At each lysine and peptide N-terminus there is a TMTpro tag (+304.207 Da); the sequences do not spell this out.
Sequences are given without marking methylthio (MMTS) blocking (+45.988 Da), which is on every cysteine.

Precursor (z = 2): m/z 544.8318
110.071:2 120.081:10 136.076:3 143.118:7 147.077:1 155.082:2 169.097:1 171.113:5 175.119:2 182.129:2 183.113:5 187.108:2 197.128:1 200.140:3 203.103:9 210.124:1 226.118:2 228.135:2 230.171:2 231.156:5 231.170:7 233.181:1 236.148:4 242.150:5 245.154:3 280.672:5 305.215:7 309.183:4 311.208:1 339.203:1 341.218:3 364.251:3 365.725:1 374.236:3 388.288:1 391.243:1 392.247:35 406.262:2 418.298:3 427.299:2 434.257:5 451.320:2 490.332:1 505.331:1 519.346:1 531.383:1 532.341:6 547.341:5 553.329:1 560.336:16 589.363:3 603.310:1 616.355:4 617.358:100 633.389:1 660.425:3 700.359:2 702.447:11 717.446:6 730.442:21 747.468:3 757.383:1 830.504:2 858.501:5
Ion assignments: 143.118: internal-GL-CO; 169.097: internal-PA; 171.113: internal-GL; 200.140: internal-QV-CO; 226.118: internal-PAG; 228.135: internal-QV; 231.170: y2; 242.150: internal-LQ; 305.215: whole tag; 339.203: internal-PAGL; 341.218: y3-H2O; 364.251: a1; 392.247: b1; 532.341: a3; 560.336: b3; 589.363: a4; 617.358: b4; 702.447: a5; 730.442: b5; 830.504: a6; 858.501: b6
First choice: SPAGLQVL
P(correct): 98%
Alternatives: none close
Mass error: -6.6 ppm; Backbone bonds with an ion: 5 of 7; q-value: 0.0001; From protein: Elongation factor 1-beta (EEF1B2, P24534)

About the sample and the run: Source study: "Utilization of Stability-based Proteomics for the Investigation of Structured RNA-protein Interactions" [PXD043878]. This one is from Homo sapiens. Proteolysis was carried out with trypsin. Spectra from Orbitrap Exploris 480, fragmentation method HCD.